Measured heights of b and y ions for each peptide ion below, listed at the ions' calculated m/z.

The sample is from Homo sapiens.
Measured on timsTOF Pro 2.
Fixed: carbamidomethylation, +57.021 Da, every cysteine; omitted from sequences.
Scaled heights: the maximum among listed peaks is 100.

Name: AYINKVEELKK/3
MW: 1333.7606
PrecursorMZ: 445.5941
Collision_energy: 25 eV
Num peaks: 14
235.1077 9 b2
275.2078 10 y2
437.2738 15 y7(2+)
462.2347 7 b4
494.2953 42 y8(2+)
517.3344 19 y4
550.8373 100 y9(2+)
632.3690 31 y10(2+)
646.3770 27 y5
745.4454 10 y6
818.4407 3 b7
873.5404 24 y7
947.4833 6 b8
987.5833 11 y8

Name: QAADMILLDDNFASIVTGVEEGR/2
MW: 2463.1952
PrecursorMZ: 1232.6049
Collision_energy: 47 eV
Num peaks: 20
232.1404 100 y2
271.1401 29 b3
361.1830 55 y3
386.1670 66 b4
490.2256 62 y4
517.2075 60 b5
589.2940 55 y5
630.2916 59 b6
646.3155 26 y6
743.3756 61 b7
747.3632 45 y7
846.4316 36 y8
856.4597 11 b8
959.5156 56 y9
1046.5476 77 y10
1086.5135 69 b10
1117.5848 85 y11
1418.6620 46 b13
1493.7230 50 y14
1608.7500 41 y15

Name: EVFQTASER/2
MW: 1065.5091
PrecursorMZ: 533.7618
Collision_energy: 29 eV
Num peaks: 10
229.1183 25 b2
304.1616 17 y2
376.1867 11 b3
391.1936 16 y3
462.2307 27 y4
504.2453 15 b4
563.2784 90 y5
605.2930 25 b5
691.3369 48 y6
838.4053 100 y7

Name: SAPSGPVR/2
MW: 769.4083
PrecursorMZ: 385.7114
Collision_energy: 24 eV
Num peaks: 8
256.1292 6 b3
274.1874 8 y2
371.2401 8 y3
428.2616 21 y4
515.2936 79 y5
596.3038 4 b7
612.3464 100 y6
683.3835 5 y7

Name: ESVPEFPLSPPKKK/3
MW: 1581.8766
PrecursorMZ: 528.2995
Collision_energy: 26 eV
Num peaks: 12
217.0819 29 b2
413.2031 26 b4
521.3264 16 y9(2+)
597.4083 29 y5
634.3741 100 y11(2+)
683.9083 30 y12(2+)
684.4403 26 y6
689.3141 15 b6
894.5771 21 y8
899.4509 12 b8
1041.6455 13 y9
1170.6881 26 y10

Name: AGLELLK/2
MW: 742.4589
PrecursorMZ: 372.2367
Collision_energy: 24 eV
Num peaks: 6
260.1969 59 y2
371.1925 45 b4
373.2809 54 y3
502.3235 77 y4
615.4076 59 y5
672.4291 100 y6